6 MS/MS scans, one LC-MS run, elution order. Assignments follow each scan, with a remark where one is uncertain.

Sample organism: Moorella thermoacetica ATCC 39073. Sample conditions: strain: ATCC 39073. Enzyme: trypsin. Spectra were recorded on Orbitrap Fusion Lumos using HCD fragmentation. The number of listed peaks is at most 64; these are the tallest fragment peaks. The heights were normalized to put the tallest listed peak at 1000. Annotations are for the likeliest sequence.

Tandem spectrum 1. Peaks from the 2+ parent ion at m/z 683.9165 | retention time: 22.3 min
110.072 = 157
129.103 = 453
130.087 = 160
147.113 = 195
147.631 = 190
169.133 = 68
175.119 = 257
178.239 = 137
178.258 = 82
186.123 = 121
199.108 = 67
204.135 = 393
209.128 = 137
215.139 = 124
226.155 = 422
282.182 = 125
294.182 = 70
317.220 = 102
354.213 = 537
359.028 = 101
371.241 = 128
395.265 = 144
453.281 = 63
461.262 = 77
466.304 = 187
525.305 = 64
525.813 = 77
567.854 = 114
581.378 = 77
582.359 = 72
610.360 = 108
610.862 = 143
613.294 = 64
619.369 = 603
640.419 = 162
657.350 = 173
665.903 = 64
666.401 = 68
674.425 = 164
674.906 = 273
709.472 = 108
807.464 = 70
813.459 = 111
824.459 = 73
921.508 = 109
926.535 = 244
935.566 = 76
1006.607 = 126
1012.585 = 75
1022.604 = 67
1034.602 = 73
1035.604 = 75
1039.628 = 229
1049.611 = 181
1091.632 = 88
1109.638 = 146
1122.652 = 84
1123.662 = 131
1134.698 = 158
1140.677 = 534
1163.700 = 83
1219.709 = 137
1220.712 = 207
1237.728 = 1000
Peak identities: 147.113 (y1 +K); 204.135 (y2 +G); 317.220 (y3 +I); 657.350 (y6 +PEN); 813.459 (y7 +R); 926.535 (y8 +L); 1039.628 (y9 +L); 1140.677 (y10 +T); 1237.728 (y11 +P); 619.369 (y11^2); 226.155 (b2 +KP); 709.472 (b6); 935.566 (b8 +PE); 1049.611 (b9 +N); 525.305 (b9^2); 1219.709 (b11 +IG); 610.360 (b11^2); 129.103 (y1-H2O); 130.087 (y1-NH3); 186.123 (y2-H2O); 1022.604 (y9-NH3); 1122.652 (y10-H2O); 1123.662 (y10-NH3); 1220.712 (y11-NH3); 610.862 (y11-NH3^2); 209.128 (b2-NH3); 674.906 (precursor-NH3^2); 199.108 (int. PT); 215.139 (int. TL); 581.378 (int. PTLLR)
Match: KPTLLRPENIGK with an M+1 precursor (99%)

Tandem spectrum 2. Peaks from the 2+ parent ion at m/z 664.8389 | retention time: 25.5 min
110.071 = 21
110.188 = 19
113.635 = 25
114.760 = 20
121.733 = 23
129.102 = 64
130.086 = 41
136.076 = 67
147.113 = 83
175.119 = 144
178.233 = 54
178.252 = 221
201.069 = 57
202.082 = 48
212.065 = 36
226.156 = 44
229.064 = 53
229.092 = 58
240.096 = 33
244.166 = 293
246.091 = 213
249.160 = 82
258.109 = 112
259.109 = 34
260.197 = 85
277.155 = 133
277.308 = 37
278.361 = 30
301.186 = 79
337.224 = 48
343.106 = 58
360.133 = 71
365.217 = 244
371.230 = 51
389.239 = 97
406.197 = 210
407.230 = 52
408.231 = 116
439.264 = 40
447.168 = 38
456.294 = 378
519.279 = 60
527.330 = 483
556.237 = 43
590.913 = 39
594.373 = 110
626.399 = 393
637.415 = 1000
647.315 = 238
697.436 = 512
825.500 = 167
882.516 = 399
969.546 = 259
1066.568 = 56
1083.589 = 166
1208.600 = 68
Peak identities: 175.119 (y1 +R); 456.294 (y4 +PLA); 527.330 (y5 +A); 626.399 (y6 +V); 697.436 (y7 +A); 825.500 (y8 +Q); 882.516 (y9 +G); 969.546 (y10 +S); 1083.589 (y11 +N); 246.091 (b2 +MN); 360.133 (b3 +N); 447.168 (b4 +S); 439.264 (y4-NH3); 1066.568 (y11-NH3); 229.064 (b2-NH3); 343.106 (b3-NH3); 202.082 (int. NS); 229.092 (int. NN)
Match: MNNSGQAVAPLAR (99%)

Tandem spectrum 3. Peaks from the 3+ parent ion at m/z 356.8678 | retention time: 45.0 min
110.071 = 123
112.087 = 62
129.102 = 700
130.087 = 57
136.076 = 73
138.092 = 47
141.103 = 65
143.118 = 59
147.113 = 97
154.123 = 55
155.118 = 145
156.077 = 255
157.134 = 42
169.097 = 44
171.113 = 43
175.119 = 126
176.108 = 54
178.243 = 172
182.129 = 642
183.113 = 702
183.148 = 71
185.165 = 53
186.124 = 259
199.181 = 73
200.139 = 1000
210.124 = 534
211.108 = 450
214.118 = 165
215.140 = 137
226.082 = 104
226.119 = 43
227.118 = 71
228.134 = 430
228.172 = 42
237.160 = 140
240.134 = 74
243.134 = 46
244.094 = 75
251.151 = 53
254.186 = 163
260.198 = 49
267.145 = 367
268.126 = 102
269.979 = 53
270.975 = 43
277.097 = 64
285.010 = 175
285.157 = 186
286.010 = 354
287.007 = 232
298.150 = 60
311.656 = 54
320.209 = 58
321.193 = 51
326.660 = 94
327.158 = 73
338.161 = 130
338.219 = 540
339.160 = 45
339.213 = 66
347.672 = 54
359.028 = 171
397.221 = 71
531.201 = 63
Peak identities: 156.077 (y1 +H); 227.118 (y2 +A); 298.150 (y3 +A); 397.221 (y4 +V); 226.119 (b2-H2O); 110.071 (imm H)
Match: KDMLAIVAAH (45%)

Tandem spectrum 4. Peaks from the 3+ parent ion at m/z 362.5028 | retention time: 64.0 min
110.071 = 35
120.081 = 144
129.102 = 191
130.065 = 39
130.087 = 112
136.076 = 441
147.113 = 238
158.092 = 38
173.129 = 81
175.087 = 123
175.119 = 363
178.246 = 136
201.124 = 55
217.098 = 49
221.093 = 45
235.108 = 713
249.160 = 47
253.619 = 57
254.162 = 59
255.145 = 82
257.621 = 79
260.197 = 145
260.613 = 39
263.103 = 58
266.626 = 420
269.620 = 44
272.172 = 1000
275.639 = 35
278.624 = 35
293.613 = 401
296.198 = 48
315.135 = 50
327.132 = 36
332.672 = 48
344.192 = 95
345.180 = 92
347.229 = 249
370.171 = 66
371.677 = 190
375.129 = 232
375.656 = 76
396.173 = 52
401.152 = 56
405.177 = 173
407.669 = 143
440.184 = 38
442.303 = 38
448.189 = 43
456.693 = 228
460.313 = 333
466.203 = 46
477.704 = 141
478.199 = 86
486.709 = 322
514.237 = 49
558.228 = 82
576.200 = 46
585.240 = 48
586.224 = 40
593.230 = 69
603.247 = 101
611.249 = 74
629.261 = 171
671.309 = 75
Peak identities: 175.119 (y1 +R); 272.172 (y2 +P); 327.132 (y5^2 +D[Cation:Ca]LD); 405.177 (y7^2 +GV); 486.709 (y8^2 +Y); 586.224 (b5); 158.092 (y1-NH3); 254.162 (y2-H2O); 255.145 (y2-NH3); 370.171 (y3-NH3); 396.173 (y7-H2O^2); 477.704 (y8-H2O^2); 478.199 (y8-NH3^2); 249.160 (a2); 136.076 (imm Y)
Match: LYGVDLDPR and a calcium ion in place of two protons (+37.947 Da), position not fixed by the fragments (90%)

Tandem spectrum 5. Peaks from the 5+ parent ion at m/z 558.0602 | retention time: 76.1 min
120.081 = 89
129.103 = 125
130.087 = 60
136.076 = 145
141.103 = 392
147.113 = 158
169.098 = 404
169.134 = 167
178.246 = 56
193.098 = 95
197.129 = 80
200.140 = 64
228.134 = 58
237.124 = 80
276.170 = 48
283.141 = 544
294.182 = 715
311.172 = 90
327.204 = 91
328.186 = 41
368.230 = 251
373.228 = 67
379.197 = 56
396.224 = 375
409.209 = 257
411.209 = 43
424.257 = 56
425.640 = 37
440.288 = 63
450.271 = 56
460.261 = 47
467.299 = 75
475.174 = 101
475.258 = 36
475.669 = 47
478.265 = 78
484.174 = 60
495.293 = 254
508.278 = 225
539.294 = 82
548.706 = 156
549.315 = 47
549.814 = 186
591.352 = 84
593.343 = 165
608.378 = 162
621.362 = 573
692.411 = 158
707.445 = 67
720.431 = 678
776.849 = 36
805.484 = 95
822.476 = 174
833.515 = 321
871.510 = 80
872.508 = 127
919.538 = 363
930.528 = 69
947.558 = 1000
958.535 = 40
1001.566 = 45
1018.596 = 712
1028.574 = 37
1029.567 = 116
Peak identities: 147.113 (y1 +K); 776.849 (y12^2); 129.103 (y1-H2O); 130.087 (y1-NH3); 193.098 (a2); 136.076 (imm Y)
Match: GYTYQQIIEHYYNQDHYDGHLK with an M+1 precursor (35%)

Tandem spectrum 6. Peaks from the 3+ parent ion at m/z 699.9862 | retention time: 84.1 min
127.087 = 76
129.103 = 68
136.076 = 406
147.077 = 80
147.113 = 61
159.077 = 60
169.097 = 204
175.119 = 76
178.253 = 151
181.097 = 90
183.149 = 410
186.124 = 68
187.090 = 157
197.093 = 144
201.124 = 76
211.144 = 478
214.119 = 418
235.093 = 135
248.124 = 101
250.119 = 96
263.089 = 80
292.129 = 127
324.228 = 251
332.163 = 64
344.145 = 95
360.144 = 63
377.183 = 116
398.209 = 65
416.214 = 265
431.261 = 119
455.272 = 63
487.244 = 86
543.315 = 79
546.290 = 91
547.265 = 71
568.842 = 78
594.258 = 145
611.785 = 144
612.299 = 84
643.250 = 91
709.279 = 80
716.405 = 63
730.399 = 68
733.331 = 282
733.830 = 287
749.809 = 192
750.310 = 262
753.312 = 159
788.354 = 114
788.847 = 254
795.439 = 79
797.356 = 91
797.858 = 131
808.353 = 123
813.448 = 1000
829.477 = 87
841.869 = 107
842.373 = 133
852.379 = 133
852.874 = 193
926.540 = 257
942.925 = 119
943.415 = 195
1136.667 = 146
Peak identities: 147.077 (y2 +GA); 248.124 (y3 +T); 416.214 (y5 +PA); 753.312 (y8 +D[Cation:Ca]IA); 852.379 (y9 +V); 214.119 (b2 +VN); 377.183 (b3 +Y); 398.209 (y5-H2O); 197.093 (b2-NH3); 186.124 (a2); 136.076 (imm Y)
Match: VNYQQGADEGAIVDIAPATGA plus a calcium ion in place of two protons (+37.947 Da), site not determined (40%)